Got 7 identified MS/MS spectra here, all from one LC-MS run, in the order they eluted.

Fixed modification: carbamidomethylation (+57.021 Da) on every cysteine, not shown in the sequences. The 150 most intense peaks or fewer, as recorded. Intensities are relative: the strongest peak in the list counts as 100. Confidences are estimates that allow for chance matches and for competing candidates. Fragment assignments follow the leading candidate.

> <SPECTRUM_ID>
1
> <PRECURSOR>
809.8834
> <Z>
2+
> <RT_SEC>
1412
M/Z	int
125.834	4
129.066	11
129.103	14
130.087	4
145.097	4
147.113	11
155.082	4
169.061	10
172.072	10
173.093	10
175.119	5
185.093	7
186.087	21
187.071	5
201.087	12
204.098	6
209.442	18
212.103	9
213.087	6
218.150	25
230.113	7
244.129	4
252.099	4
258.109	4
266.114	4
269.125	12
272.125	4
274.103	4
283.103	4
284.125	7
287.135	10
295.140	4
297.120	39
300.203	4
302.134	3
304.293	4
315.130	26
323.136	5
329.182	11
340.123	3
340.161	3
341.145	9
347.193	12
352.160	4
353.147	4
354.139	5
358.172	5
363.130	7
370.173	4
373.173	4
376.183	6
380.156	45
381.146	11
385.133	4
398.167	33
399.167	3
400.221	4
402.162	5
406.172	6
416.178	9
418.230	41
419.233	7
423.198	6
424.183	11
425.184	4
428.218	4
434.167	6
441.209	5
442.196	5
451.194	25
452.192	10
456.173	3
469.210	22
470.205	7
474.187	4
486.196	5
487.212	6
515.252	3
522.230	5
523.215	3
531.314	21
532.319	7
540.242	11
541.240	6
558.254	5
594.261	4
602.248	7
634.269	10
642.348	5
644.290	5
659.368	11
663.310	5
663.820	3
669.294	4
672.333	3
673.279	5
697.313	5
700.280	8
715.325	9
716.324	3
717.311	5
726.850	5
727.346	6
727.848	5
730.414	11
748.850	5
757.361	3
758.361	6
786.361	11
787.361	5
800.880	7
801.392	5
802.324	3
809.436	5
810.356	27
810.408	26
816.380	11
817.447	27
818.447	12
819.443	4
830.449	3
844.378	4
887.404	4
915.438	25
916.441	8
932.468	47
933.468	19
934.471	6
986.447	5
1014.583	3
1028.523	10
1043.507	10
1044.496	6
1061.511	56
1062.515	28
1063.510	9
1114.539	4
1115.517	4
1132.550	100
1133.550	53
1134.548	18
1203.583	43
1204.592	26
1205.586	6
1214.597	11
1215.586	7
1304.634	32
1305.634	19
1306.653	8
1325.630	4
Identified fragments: y1 (147.11), y2 (218.15), y3 (347.19), y4 (418.23), y5 (531.31), y6 (659.37), y7 (730.41), y8 (817.45), y9 (932.47), y10 (1061.51), y11 (1132.55), y12 (1203.58), y13 (1304.63), b2 (187.07), b3 (315.13), b4 (416.18), b5 (487.21), b6 (558.25), b8 (802.32), y1-H2O (129.10), y1-NH3 (130.09), y3-H2O (329.18), y4-H2O (400.22), y6-NH3 (642.35), y9-NH3 (915.44), y10-H2O (1043.51), y11-H2O (1114.54), y11-NH3 (1115.52), b2-H2O (169.06), b3-H2O (297.12), b4-H2O (398.17), b6-H2O (540.24), a3 (287.14), precursor-H2O++ (800.88), internal TA-CO (145.10), internal TA-H2O (155.08), internal TA (173.09), internal GQ (186.09), internal AE (201.09), internal QT-H2O (212.10), internal QT (230.11), internal TAA (244.13), internal AAE (272.13), internal DSA (274.10), internal GQTA (358.17), internal TAAE (373.17), internal DSAQ (402.16), b4-H2O isotope (399.17), y4 isotope (419.23), y5 isotope (532.32), b6-H2O isotope (541.24), y8 isotope (818.45), y9-NH3 isotope (916.44), y9 isotope (933.47), y9 2nd isotope (934.47), y10 isotope (1062.52), y10 2nd isotope (1063.51), y11 isotope (1133.55), y11 2nd isotope (1134.55), y12 isotope (1204.59), y12 2nd isotope (1205.59), y13 isotope (1305.63)
Match: EGQTAAEDSAQIAEAK
P(correct): 0.99
Not ruled out: none found
Molecular formula: C65H107N19O29
Explained intensity: 62%
Protein: HTH La-type RNA-binding domain-containing protein (TGGT1_268950, S7V5D6)
Organism: Toxoplasma gondii

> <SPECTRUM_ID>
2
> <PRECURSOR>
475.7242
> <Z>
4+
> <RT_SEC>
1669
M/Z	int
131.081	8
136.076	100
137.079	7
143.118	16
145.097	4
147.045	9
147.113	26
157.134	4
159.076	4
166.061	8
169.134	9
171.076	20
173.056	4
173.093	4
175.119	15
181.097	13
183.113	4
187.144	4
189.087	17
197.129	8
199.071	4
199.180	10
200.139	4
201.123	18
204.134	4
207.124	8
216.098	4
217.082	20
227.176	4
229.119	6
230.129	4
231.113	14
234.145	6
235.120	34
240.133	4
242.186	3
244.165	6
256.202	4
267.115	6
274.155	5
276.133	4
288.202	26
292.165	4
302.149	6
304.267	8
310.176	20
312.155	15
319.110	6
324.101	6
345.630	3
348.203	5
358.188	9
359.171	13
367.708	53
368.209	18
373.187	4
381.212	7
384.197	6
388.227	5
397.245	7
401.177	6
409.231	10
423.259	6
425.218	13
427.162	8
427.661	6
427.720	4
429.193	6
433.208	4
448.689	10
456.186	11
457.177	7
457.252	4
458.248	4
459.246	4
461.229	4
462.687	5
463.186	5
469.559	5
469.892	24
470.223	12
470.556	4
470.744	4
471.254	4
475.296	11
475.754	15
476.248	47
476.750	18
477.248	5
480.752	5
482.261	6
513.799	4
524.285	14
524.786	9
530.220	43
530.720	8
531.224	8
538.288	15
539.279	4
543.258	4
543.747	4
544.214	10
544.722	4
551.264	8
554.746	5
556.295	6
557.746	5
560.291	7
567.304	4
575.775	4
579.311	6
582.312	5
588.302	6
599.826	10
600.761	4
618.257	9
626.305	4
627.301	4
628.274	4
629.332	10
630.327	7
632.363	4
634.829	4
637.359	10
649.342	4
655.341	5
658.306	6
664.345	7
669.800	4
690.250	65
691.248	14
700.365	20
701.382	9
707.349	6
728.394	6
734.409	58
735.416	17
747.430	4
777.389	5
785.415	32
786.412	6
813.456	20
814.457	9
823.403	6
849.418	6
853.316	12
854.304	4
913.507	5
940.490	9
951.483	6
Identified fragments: y1 (147.11), y2 (310.18), y3 (381.21), y4 (482.26), y5 (629.33), y6 (700.37), y7 (813.46), y9++ (524.29), b2 (324.10), b6 (853.32), b6++ (427.16), b8++ (544.21), b9++ (600.76), y2-H2O (292.17), internal PHL (348.20), internal ERD (401.18), internal EERD (530.22), immonium Y (136.08), immonium Y isotope (137.08), b6++ isotope (427.66), y9++ isotope (524.79), internal EERD isotope (531.22), y7 isotope (814.46)
Match: YCEERDPHLAFTAYK
P(correct): 0.99
Not ruled out: none found
Molecular formula: C85H122N22O26S
Explained intensity: 23%
Protein: Clathrin heavy chain (TGGT1_290950, A0A125YSB0)
Organism: Toxoplasma gondii

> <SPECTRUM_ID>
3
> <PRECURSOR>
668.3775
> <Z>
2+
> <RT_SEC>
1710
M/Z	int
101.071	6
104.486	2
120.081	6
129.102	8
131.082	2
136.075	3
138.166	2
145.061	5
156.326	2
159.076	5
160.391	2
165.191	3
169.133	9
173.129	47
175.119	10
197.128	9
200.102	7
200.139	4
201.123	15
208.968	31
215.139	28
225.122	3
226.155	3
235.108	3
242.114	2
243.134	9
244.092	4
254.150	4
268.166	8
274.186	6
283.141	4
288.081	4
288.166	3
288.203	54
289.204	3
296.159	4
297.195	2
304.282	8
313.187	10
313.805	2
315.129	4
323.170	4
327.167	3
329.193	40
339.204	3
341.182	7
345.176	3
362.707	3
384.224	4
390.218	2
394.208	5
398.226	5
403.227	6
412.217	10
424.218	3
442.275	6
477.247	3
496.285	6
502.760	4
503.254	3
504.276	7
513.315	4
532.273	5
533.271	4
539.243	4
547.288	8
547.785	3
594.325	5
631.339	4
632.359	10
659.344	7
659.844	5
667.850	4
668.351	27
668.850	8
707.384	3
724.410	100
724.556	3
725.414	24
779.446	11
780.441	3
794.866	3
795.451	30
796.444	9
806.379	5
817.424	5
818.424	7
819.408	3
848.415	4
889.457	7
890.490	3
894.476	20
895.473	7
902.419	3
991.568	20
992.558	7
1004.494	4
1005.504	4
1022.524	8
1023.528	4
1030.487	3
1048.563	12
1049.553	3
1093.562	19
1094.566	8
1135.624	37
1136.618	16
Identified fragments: y1 (175.12), y3 (329.19), y4 (442.28), y5 (513.32), y7 (724.41), y7++ (362.71), y8 (795.45), y8++ (398.23), y10 (991.57), y10++ (496.29), y12 (1135.62), b2 (201.12), b4 (345.18), b10 (894.48), y7-NH3 (707.38), b4-H2O (327.17), b5-H2O (424.22), b7-H2O (594.33), a2 (173.13), internal SG (145.06), internal PV-CO (169.13), internal PV (197.13), internal SGP (242.11), internal GPV (254.15), internal PVA (268.17), internal APN (283.14), internal AIPG (339.20), internal VSGP (341.18), y7 isotope (725.41), b10 isotope (895.47), y12 isotope (1136.62)
Match: TVSGPVAPNAIPGR
P(correct): 0.99
Not ruled out: none found
Molecular formula: C58H98N18O18
Explained intensity: 47%
Protein: Sm protein B (TGGT1_300280, S7UFN1)
Organism: Toxoplasma gondii

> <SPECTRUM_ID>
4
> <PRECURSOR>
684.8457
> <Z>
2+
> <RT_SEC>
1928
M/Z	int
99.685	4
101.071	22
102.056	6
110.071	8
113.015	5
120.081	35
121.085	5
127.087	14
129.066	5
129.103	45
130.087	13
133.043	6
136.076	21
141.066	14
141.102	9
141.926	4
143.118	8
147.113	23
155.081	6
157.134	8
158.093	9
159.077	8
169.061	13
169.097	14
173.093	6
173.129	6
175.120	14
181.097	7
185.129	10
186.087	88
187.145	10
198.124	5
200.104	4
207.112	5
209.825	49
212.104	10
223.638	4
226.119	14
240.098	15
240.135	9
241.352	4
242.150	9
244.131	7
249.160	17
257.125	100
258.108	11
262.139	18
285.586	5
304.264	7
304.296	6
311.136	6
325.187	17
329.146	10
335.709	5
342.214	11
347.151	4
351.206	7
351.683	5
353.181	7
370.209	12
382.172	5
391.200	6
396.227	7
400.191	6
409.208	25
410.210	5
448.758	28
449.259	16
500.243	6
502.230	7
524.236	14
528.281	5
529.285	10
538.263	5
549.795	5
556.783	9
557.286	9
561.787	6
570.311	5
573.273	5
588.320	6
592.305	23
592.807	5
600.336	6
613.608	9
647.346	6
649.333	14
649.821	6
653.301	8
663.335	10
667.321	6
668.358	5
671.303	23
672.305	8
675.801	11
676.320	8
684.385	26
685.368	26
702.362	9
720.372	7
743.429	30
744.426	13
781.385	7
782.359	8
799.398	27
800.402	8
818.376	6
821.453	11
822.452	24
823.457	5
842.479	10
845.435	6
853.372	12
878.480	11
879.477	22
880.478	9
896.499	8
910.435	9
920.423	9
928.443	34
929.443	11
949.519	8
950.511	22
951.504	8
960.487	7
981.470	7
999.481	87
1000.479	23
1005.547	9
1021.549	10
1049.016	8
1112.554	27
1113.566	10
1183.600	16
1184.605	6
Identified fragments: y1 (147.11), y2 (262.14), y3 (409.21), y4 (524.24), y5 (671.30), y6 (799.40), y7 (928.44), y8 (999.48), y8++ (500.24), y9 (1112.55), y9++ (556.78), y10 (1183.60), y10++ (592.31), b2 (186.09), b3 (257.13), b4 (370.21), b9 (960.49), y1-H2O (129.10), y1-NH3 (130.09), y2-H2O (244.13), y3-H2O (391.20), y6-H2O (781.39), y7-H2O (910.44), y8-H2O (981.47), b2-NH3 (169.06), b3-NH3 (240.10), b4-NH3 (353.18), a2 (158.09), a4 (342.21), internal AL-CO (157.13), internal AL (185.13), internal KFDF (538.26), immonium E (102.06), immonium F (120.08), immonium F isotope (121.09), y3 isotope (410.21), y9++ isotope (557.29), y10++ isotope (592.81), y5 isotope (672.31), y6 isotope (800.40), y7 isotope (929.44), y8 isotope (1000.48), y9 isotope (1113.57), y10 isotope (1184.61)
Match: ANALAEKFDFDK
P(correct): 0.99
Not ruled out: none found
Molecular formula: C62H93N15O20
Explained intensity: 48%
Protein: Putative translation elongation factor 2 family protein (TGGT1_205470, A0A125YJ59)
Organism: Toxoplasma gondii

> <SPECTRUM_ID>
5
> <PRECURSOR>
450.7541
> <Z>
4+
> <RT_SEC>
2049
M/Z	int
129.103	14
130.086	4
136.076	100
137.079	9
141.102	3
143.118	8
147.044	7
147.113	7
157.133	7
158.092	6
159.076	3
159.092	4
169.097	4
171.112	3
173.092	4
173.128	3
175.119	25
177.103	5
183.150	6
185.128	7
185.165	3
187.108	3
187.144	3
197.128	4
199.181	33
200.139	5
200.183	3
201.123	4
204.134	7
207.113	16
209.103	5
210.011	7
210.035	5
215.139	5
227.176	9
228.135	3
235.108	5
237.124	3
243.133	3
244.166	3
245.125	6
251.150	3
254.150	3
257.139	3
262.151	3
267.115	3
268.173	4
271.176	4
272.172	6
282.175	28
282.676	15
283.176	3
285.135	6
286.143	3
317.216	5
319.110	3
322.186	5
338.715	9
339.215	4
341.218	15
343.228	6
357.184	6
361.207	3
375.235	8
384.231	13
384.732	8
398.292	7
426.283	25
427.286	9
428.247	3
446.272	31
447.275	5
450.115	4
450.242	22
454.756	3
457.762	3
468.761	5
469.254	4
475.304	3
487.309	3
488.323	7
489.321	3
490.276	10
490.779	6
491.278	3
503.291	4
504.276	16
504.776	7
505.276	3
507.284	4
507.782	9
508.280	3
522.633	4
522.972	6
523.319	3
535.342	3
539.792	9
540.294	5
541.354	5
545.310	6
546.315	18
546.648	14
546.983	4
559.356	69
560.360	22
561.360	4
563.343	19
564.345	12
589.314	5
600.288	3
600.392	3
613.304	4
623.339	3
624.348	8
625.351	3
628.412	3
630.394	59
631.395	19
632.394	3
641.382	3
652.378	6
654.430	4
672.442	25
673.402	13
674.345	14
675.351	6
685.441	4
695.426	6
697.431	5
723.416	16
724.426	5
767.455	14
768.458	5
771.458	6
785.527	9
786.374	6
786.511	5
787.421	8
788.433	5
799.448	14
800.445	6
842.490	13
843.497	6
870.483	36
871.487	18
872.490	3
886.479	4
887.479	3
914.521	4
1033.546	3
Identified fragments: y1 (175.12), y2 (262.15), y3 (375.24), y4 (446.27), y5 (559.36), y6 (630.39), y7 (767.46), y7++ (384.23), y8 (914.52), y8++ (457.76), y14+++ (522.63), y15+++ (546.32), b2 (235.11), b8 (886.48), b9 (1033.55), y1-NH3 (158.09), y2-NH3 (245.13), y5-H2O++ (271.18), b6-NH3++ (357.18), a2 (207.11), internal IG-CO (143.12), internal AL-CO (157.13), internal IG (171.11), internal IS-CO (173.13), internal AL (185.13), internal IS (201.12), internal HA (209.10), internal FH-CO (257.14), internal FH (285.14), internal HAL (322.19), internal FHAL (469.25), immonium Y (136.08), immonium Y isotope (137.08), y7++ isotope (384.73), y4 isotope (447.28), y14+++ isotope (522.97), y15+++ isotope (546.65), y15+++ 2nd isotope (546.98), y5 isotope (560.36), y5 2nd isotope (561.36), y6 isotope (631.40), y6 2nd isotope (632.39), y7 isotope (768.46), b8 isotope (887.48)
Match: YAERPIGVFHALAISR
P(correct): 0.99
Not ruled out: none found
Molecular formula: C83H130N24O21
Explained intensity: 42%
Protein: Arginine decarboxylase (TGGT1_280700, S7UTQ6)
Organism: Toxoplasma gondii
Probable co-eluting peptide: RAVVHLLASILR [z=3] - b4 (426.28), b5 (563.34), y6 (672.44), y7 (785.53)

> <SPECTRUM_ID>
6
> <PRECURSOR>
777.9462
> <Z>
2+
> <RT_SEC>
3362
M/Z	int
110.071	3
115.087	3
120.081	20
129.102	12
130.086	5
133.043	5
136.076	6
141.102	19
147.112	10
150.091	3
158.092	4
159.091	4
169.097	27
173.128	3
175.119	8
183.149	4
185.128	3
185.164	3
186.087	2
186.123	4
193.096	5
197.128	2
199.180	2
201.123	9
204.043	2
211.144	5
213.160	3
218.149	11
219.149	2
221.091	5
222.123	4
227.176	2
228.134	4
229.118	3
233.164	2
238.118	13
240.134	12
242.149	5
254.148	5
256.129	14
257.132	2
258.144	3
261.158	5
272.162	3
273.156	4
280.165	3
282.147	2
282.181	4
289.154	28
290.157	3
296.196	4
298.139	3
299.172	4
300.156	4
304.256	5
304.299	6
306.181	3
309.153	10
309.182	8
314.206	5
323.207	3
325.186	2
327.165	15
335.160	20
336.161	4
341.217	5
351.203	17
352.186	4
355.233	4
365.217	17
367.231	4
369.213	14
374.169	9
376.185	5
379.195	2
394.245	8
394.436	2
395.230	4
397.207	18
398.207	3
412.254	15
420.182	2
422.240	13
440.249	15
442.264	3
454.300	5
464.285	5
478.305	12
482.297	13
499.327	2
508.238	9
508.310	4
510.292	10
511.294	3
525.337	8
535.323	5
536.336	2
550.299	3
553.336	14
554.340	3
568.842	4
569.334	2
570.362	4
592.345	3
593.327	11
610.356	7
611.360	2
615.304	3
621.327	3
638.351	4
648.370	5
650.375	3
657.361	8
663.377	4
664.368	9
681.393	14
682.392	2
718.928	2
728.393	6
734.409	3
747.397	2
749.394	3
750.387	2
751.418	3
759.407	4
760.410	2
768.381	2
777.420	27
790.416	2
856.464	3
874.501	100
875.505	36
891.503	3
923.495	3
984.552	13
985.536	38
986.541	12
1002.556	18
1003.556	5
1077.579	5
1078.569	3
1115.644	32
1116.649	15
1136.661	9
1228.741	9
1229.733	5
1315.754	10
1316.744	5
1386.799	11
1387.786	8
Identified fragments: y1 (147.11), y2 (218.15), y3 (365.22), y4 (478.31), y5 (593.33), y6 (664.37), y8 (874.50), y9 (1002.56), y10 (1115.64), y11 (1228.74), y12 (1315.75), y13 (1386.80), b2 (169.10), b3 (240.13), b4 (327.17), b5 (440.25), b6 (553.34), b7 (681.39), b11 (1077.58), y1-H2O (129.10), y1-NH3 (130.09), y2-NH3 (201.12), y9-H2O (984.55), y9-NH3 (985.54), b3-H2O (222.12), b4-H2O (309.15), b5-H2O (422.24), b6-H2O (535.32), b7-H2O (663.38), a2 (141.10), a4 (299.17), a5 (412.25), a6 (525.34), internal PL-CO (183.15), internal LA (185.13), internal LL-CO (199.18), internal PL (211.14), internal LL (227.18), internal DI (229.12), internal IF-CO (233.16), internal PAS-H2O (238.12), internal LQ (242.15), internal ASL-H2O (254.15), internal PAS (256.13), internal IF (261.16), internal ASL (272.16), internal PLA (282.18), internal SLL-H2O (296.20), internal LAD (300.16), internal SLL (314.21), internal LLQ (355.23), internal PASL (369.21), internal DIF (376.19), internal PLAD (397.21), internal SLLQ (442.26), internal PASLL (482.30), internal PLADI (510.29), internal PASLLQ (610.36), internal PLADIF (657.36), immonium F (120.08), internal PAS isotope (257.13), internal PLAD isotope (398.21), internal PLADI isotope (511.29), b6 isotope (554.34), internal PASLLQ isotope (611.36), b7 isotope (682.39), y8 isotope (875.51), y9-NH3 isotope (986.54), y9 isotope (1003.56), y10 isotope (1116.65)
Match: APASLLQPLADIFAK
P(correct): 0.99
Not ruled out: none found
Molecular formula: C73H119N17O20
Explained intensity: 67%
Protein: Serine protease (TGGT1_290840, S7W4F3)
Organism: Toxoplasma gondii

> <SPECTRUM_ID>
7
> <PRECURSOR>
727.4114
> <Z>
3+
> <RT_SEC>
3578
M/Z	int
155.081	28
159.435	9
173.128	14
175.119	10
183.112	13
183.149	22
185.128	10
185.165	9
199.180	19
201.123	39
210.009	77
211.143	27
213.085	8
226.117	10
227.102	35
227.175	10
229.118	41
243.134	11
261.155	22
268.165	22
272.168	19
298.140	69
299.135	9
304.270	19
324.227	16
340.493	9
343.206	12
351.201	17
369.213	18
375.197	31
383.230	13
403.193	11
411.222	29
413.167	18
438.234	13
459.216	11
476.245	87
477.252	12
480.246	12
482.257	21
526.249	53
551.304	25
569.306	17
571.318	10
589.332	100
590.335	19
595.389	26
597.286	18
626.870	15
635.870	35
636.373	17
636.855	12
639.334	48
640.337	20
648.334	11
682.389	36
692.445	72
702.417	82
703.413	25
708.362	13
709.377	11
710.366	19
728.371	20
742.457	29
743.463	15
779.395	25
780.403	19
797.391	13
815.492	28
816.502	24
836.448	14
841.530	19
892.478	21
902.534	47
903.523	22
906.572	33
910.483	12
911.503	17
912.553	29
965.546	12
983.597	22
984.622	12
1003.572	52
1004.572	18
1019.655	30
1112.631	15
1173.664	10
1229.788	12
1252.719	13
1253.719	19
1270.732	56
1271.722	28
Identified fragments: y2 (261.16), y3 (375.20), y4 (476.25), y5 (589.33), y6 (702.42), y7 (815.49), y8 (902.53), y9 (1003.57), y11 (1173.66), y12 (1270.73), y12++ (635.87), b2 (229.12), b5 (526.25), b6 (639.33), b7 (710.37), b8 (797.39), b9 (910.48), y4-NH3 (459.22), y5-H2O (571.32), y12-H2O (1252.72), y12-NH3 (1253.72), y12-H2O++ (626.87), b8-H2O (779.40), b9-H2O (892.48), a2 (201.12), internal PG (155.08), internal LP-CO (183.15), internal AI (185.13), internal LI-CO (199.18), internal LP (211.14), internal DP (213.09), internal PE (227.10), internal LI (227.18), internal LPG (268.17), internal PEA (298.14), internal ASLP (369.21), internal PEAI (411.22), internal DPEA (413.17), internal PEAIA (482.26), y4 isotope (477.25), y5 isotope (590.34), y12++ isotope (636.37), b6 isotope (640.34), b8-H2O isotope (780.40), y7 isotope (816.50), y9 isotope (1004.57)
Match: IDPEAIASLPGLTSLILTNNK
P(correct): 0.99
Not ruled out: none found
Molecular formula: C97H166N24O32
Explained intensity: 60%
Protein: Putative small nuclear ribonucleoprotein polypeptide A (TGGT1_229210, A0A125YG91)
Organism: Toxoplasma gondii

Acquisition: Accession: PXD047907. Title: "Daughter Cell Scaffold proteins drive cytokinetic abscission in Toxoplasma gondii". Origin (species): Toxoplasma gondii GT1. The study characterises Daughter Cell Scaffold proteins (DCS1, DCS2, PP2A-B2/DCS3) needed for cytokinetic abscission in Toxoplasma gondii tachyzoites. HA-tagged auxin-degradable strains and the parental Tir1 strain were used in anti-HA co-immunoprecipitations, with input and bound fractions analysed by mass spectrometry to find interacting partners. Tachyzoite lysates immunoprecipitated with anti-HA (Protein A beads); inputs urea/trypsin digested, IPs digested with iST kit (Trypsin/LysC); nanoLC C18 90 min gradient on Q Exactive HF, DDA top20 HCD. The sample: material: tachyzoites. The sample was digested using trypsin.